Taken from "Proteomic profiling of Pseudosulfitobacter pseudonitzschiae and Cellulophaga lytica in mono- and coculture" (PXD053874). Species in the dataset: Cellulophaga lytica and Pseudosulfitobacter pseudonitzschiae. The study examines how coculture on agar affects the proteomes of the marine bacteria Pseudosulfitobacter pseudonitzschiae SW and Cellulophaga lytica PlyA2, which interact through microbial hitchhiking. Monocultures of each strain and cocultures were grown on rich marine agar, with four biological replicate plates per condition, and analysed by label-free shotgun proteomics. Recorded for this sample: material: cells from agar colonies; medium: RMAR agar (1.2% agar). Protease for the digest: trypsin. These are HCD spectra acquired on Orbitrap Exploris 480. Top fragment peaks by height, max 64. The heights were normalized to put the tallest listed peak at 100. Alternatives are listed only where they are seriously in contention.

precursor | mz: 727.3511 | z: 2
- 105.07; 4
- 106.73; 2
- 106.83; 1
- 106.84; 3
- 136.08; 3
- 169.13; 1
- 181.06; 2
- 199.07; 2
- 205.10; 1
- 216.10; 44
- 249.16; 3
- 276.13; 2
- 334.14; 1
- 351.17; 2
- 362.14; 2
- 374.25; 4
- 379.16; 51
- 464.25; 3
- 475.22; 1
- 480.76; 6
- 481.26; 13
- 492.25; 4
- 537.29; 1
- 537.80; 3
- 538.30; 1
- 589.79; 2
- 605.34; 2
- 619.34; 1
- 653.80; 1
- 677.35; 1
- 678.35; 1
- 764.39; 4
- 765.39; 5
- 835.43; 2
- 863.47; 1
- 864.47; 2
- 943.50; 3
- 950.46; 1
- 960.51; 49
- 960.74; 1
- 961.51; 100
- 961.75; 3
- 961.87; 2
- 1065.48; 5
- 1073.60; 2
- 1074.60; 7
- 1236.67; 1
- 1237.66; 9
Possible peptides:
#1 FGAIDDTEGGKTSR [fairly confident]
Modifications: none; Molecular formula: C60H96N18O24; Error: +2.2 ppm; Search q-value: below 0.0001; Protein's organism: Cellulophaga lytica; Neutral mass: 1452.688 Da
Peak assignments:
- 105.07; 4 unknown
- 106.73; 2 unknown
- 106.83; 1 unknown
- 106.84; 3 unknown
- 136.08; 3 unknown
- 169.13; 1 unknown
- 181.06; 2 unknown
- 199.07; 2 unknown
- 205.10; 1 b(2)
- 216.10; 44 unknown
- 249.16; 3 unknown
- 276.13; 2 b(3)
- 334.14; 1 unknown
- 351.17; 2 unknown
- 362.14; 2 unknown
- 374.25; 4 unknown
- 379.16; 51 unknown
- 464.25; 3 unknown
- 475.22; 1 unknown
- 480.76; 6 unknown
- 481.26; 13 unknown
- 492.25; 4 unknown
- 537.29; 1 unknown
- 537.80; 3 unknown
- 538.30; 1 unknown
- 589.79; 2 y(11)++
- 605.34; 2 y(6)
- 619.34; 1 unknown
- 653.80; 1 unknown
- 677.35; 1 unknown
- 678.35; 1 unknown
- 764.39; 4 unknown
- 765.39; 5 unknown
- 835.43; 2 y(8)
- 863.47; 1 unknown
- 864.47; 2 unknown
- 943.50; 3 unknown
- 950.46; 1 y(9)
- 960.51; 49 unknown
- 960.74; 1 unknown
- 961.51; 100 unknown
- 961.75; 3 unknown
- 961.87; 2 unknown
- 1065.48; 5 y(10)
- 1073.60; 2 unknown
- 1074.60; 7 unknown
- 1236.67; 1 unknown
- 1237.66; 9 unknown
Likely co-fragmented peptide: SQYIPVSSTDKAR (2+, m/z 726.38): b(2) 216.10, y(3) 374.25, b(3) 379.16, b(4) 492.25, y(7) 764.39, y(9) 960.51, y(10) 1073.60, y(11) 1236.67